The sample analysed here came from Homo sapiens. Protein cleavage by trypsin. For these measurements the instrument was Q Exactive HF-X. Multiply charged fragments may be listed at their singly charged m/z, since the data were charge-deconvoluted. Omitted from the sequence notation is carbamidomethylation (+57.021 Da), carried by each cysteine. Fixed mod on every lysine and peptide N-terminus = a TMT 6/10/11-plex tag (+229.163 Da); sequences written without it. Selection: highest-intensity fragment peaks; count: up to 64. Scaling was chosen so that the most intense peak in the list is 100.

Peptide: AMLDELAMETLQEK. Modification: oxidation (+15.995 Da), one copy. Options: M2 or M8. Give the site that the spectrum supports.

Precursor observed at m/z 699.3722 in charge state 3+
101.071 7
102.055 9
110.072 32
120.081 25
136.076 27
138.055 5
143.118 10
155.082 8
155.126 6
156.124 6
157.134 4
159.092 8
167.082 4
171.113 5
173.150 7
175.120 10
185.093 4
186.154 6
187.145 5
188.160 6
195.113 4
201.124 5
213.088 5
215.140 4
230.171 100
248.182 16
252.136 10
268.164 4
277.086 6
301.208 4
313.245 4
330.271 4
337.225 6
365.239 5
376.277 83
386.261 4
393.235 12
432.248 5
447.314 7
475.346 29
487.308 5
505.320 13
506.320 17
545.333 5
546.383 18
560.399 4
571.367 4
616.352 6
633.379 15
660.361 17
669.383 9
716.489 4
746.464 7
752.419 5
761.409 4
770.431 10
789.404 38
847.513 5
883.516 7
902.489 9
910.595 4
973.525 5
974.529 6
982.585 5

AMLDELAM(ox)ETLQEK, modified at M8. M8 fits b4 at 660.361, b5 at 789.404 and b6 at 902.489; the alternative, M2, fails to.

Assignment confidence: almost certain, 99%
Fragment matches:
y1: 376.277
y2: 505.320
y3: 633.379
y4: 746.464
y5: 847.513
b1: 301.208
b2: 432.248
b3: 545.333
b4: 660.361
b5: 789.404
b6: 902.489
b7: 973.525
y2-H2O: 487.308
y3-NH3: 616.352
a5: 761.409
Q immonium: 101.071
E immonium: 102.055
cleaved tag: 230.171
b7+i: 974.529